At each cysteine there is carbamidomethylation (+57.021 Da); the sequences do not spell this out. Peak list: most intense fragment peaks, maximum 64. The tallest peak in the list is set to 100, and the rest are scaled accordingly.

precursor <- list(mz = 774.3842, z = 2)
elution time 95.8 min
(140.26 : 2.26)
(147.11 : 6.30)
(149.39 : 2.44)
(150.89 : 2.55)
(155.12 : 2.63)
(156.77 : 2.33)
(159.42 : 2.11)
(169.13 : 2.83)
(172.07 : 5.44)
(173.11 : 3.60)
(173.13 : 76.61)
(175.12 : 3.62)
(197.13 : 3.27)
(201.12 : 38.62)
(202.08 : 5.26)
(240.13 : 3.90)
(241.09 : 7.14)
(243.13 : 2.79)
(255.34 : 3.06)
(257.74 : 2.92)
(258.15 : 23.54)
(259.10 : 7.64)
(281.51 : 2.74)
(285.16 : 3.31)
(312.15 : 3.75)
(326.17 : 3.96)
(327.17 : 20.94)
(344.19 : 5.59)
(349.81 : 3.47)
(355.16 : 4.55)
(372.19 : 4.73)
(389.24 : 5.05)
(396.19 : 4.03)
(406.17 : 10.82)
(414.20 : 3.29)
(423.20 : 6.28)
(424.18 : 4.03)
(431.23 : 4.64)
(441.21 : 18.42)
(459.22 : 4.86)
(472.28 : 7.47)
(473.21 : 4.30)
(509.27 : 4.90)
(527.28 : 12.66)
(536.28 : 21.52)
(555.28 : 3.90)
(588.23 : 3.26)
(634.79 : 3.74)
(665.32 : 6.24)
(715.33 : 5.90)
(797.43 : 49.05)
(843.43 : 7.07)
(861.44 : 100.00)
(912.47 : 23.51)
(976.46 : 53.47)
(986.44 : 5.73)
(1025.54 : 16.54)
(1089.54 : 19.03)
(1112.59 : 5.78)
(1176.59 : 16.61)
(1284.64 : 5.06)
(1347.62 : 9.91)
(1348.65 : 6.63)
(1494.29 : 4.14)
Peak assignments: 147.11 (y1+ +K) | 389.24 (y3+ +IE) | 536.28 (y4+ +M[Oxidation]) | 665.32 (y5+ +E) | 861.44 (y7+ +PV) | 431.23 (y7++) | 976.46 (y8+ +D) | 1089.54 (y9+ +I) | 1176.59 (y10+ +S) | 1347.62 (y12+ +GN) | 201.12 (b2+ +SL) | 258.15 (b3+ +G) | 372.19 (b4+ +N) | 459.22 (b5+ +S) | 472.28 (y4-CH4SO+) | 797.43 (y7-CH4SO+) | 843.43 (y7-H2O+) | 1025.54 (y9-CH4SO+) | 240.13 (b3-H2O+) | 355.16 (b4-NH3+) | 441.21 (b5-H2O+) | 555.28 (b6-NH3+) | 173.13 (a2+) | 344.19 (a4+) | 169.13 (internal PV-CO) | 172.07 (internal GN) | 197.13 (internal PV) | 202.08 (internal NS) | 241.09 (internal GNS-H2O) | 243.13 (internal IE) | 259.10 (internal GNS) | 285.16 (internal LGN) | 312.15 (internal DPV) | 326.17 (internal IDP) | 473.21 (internal PVEM[Oxidation]) | 715.33 (internal PVEM[Oxidation]IE)
Best candidate: SLGNSIDPVEM[Oxidation]IEK
Probability: 99%
Elemental formula: C65H110N16O25S
Monoisotopic mass: 1546.7549 Da
Bond coverage: 10 of 13
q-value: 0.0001
Protein match: Valine--tRNA ligase (valS, Q6MQK8)
Residues: 531-544
Precursor neutral mass: 1546.754 Da
Order taken from the database: S1-L2, P8-V9, I12-E13

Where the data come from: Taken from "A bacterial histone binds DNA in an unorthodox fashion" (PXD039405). The sample: organism: Bdellovibrio bacteriovorus; material: cells; extract: whole cell extract; method: Q Exactive, HCD, 120 min gradient. Digestion was done with trypsin. The fragmentation method was HCD.